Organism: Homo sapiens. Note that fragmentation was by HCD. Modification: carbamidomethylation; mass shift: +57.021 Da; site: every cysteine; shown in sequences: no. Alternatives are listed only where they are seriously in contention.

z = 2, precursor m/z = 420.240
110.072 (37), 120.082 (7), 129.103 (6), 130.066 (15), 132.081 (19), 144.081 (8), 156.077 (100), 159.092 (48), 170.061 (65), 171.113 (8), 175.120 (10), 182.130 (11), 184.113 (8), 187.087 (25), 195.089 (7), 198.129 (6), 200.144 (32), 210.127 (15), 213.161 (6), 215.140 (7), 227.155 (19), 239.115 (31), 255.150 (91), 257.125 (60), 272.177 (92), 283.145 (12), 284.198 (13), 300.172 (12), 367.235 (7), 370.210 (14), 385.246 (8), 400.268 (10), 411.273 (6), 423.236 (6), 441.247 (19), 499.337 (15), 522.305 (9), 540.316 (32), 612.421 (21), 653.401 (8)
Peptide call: WIVALTH
How sure: 90%
Chemical formula: C41H62N10O9
Calculated monoisotopic mass: 838.4701 Da
Measured neutral mass: 838.465 Da
Order taken from the database: none
Ion assignments: 110.072 is H immonium | 156.077 is y1 | 159.092 is W immonium | 171.113 is int. VA | 213.161 is int. IV | 215.140 is int. LT | 239.115 is y2-H2O | 257.125 is y2 | 272.177 is a2 | 284.198 is int. IVA | 300.172 is b2 | 370.210 is y3 | 385.246 is int. VALT | 423.236 is y4-H2O | 441.247 is y4 | 522.305 is y5-H2O | 540.316 is y5 | 653.401 is y6